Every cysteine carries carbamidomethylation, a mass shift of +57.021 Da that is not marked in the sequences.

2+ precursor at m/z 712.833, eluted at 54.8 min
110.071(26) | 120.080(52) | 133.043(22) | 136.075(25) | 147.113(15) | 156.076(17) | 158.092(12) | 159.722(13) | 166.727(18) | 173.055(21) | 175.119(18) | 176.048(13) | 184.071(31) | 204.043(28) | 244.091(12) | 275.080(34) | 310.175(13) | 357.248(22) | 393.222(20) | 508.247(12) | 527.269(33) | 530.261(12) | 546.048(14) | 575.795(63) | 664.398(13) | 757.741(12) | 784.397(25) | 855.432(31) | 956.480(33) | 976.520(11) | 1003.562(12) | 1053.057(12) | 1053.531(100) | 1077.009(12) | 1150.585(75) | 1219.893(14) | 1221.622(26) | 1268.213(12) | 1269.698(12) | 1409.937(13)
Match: [Carbamyl]-CAPPTAYIDFAR
Chance of being right: 0.99
Modifications: carbamylation on the N-terminus | Monoisotopic mass: 1423.6554 Da | Bond coverage: 9 of 11 | Protein: Triosephosphate isomerase (TPI1, P60174) | Species: Homo sapiens
What each peak is:
* 175.119 = y1
* 393.222 = y3
* 508.247 = y4
* 784.397 = y6
* 855.432 = y7
* 956.480 = y8
* 1053.531 = y9
* 527.269 = y9^2
* 1150.585 = y10
* 575.795 = y10^2
* 1221.622 = y11
* 204.043 = b1
* 275.080 = b2
* 158.092 = y1-17
* 176.048 = a1
* 530.261 = PPTAY internal
* 120.080 = imm F
* 133.043 = imm C(cam)
* 136.075 = imm Y

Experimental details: Source species: Homo sapiens. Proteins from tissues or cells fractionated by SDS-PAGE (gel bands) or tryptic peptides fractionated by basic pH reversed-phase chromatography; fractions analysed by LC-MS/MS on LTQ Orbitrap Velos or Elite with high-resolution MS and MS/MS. Experimental condition: clinical group: histologically normal; time: adult; material: liver; extract: basic reversed-phase peptide fractionation; method: basic reversed-phase fractionation, LTQ Orbitrap Velos; fraction: 12. The fragments were produced by HCD.